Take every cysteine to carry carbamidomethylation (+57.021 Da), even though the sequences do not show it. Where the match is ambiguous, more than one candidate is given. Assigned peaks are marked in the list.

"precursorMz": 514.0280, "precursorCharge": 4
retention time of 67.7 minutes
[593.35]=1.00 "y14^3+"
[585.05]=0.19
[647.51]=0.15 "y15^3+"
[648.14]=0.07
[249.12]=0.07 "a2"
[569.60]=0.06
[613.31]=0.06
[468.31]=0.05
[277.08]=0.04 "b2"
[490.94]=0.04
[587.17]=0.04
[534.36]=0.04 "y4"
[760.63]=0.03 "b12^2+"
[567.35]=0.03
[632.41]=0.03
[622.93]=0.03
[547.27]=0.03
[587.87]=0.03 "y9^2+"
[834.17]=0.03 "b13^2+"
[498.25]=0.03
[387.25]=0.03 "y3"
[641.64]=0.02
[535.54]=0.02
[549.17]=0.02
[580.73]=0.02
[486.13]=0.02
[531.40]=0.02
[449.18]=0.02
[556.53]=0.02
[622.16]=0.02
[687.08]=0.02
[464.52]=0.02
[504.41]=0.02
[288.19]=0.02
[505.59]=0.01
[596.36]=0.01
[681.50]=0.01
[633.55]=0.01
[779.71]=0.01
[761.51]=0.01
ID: LYATMEK[+42.0106]HKEVFFVIR - 75%; alternatively LYATMEKHK[+42.0106]EVFFVIR - 20%
Positional isomers that this scan does not fully resolve.
Observed mass: 2052.083 Da

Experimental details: The enzyme used for digestion was trypsin. Measured on LTQ Orbitrap Elite (CID). Fragments were measured at unit resolution, so match them within 0.5 m/z.